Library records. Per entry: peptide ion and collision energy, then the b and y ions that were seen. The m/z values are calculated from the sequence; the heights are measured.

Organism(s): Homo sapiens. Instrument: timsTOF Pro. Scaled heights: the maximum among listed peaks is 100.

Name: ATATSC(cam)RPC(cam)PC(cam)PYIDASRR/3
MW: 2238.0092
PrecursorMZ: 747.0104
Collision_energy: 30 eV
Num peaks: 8
302.66 46 y5++
489.26 24 y8++
503.22 21 b9++
604.32 46 y5
617.80 8 y10++
748.34 100 b7
880.46 37 y7
1005.42 38 b9

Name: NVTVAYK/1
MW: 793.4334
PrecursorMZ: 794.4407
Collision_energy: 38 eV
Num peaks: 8
310.18 64 y2
315.17 38 b3
381.21 100 y3
414.23 36 b4
480.28 27 y4
485.27 50 b5
648.34 7 b6
680.40 15 y6

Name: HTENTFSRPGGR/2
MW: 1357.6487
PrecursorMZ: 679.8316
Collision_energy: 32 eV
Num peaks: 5
368.16 100 b3
386.21 55 y4
629.35 65 y6
973.45 67 b8
991.51 28 y9

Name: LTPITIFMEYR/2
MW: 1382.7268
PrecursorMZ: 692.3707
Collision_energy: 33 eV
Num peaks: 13
312.19 45 b3
338.18 63 y2
425.28 43 b4
467.22 54 y3
526.32 24 b5
598.27 90 y4
639.41 9 b6
745.33 100 y5
858.42 65 y6
959.47 44 y7
1072.55 41 y8
1169.60 32 y9
1270.65 13 y10

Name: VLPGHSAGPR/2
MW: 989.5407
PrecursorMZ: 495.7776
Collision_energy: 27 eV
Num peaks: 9
272.17 26 y2
329.19 14 y3
400.23 41 y4
487.26 100 y5
591.32 21 b6
624.32 33 y6
681.34 26 y7
778.40 85 y8
891.48 8 y9

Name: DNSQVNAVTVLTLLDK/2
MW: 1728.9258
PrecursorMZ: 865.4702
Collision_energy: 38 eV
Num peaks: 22
230.08 17 b2
262.14 48 y2
317.11 37 b3
375.22 44 y3
445.17 67 b4
488.31 24 y4
544.24 43 b5
589.36 46 y5
658.28 7 b6
702.44 38 y6
729.32 15 b7
801.51 34 y7
828.38 26 b8
902.56 100 y8
1001.62 70 y9
1028.50 14 b10
1072.66 35 y10
1141.58 34 b11
1186.70 86 y11
1242.63 8 b12
1285.77 39 y12
1413.83 35 y13

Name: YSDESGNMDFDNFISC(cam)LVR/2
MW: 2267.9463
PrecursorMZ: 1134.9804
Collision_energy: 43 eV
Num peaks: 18
366.13 100 b3
387.27 15 y3
495.17 69 b4
547.30 75 y4
582.20 61 b5
634.33 77 y5
747.42 84 y6
753.27 38 b7
884.31 62 b8
999.34 33 b9
1008.53 77 y8
1123.56 30 y9
1146.40 16 b10
1261.43 61 b11
1270.62 67 y10
1385.65 15 y11
1516.69 57 y12
1522.54 54 b13